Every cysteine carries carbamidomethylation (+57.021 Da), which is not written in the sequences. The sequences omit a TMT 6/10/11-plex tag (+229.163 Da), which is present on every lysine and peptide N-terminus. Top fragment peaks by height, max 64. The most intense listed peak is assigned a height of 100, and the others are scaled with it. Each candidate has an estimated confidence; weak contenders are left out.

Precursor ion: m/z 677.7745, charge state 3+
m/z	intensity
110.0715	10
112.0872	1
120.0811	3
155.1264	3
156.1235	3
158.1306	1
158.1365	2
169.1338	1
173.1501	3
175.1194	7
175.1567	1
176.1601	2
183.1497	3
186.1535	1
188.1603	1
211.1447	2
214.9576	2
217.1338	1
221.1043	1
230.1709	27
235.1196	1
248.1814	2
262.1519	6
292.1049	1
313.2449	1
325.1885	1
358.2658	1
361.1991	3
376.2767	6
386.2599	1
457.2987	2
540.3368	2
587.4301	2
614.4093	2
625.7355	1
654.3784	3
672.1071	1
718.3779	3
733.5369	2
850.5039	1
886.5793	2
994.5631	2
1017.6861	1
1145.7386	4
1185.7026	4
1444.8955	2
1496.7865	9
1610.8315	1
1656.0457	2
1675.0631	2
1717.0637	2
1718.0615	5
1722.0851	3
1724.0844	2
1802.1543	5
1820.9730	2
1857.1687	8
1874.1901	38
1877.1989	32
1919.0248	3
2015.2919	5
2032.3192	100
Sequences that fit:
1. KGLEQGNLKK (0.90)
Chemical formula: C80[13C]16H167N19[15N]4O23; Matched intensity: 15%; Backbone bonds with an ion: 6 of 9; Source protein: Ubiquitin carboxyl-terminal hydrolase 16 (USP16, Q9Y5T5); Location: 29-38; Protein's organism: Homo sapiens; Order not fixed by the main ion series: G2-E4, G6-N7
Annotation: 230.1709 = cleaved tag | 358.2658 = y1-H2O | 376.2767 = y1 | 587.4301 = b1 | 672.1071 = precursor-NH3 3+ | 733.5369 = y2 | 886.5793 = b4 | 1017.6861 = y5 | 1145.7386 = y6 | 1185.7026 = b7 | 1444.8955 = y9 | 1656.0457 = b9

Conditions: Sample origin: Homo sapiens. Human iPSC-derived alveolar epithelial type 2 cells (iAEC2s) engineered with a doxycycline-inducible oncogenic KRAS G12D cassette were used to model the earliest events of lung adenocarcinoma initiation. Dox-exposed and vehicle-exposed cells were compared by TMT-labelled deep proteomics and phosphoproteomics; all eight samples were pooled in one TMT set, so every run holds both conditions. Sample conditions: strain: iPSC line with NKX2-1 GFP and SFTPC tdTomato reporters; material: iPSC-derived alveolar epithelial type 2 cells; genotype: doxycycline-inducible KRAS G12D in AAVS1; extract: whole proteome; tmt mix: doxycycline vs vehicle. The protease here was trypsin. Instrument | Q Exactive HF-X. Fragment m/z values are singly charged equivalents where a charge could be assigned, and as recorded otherwise.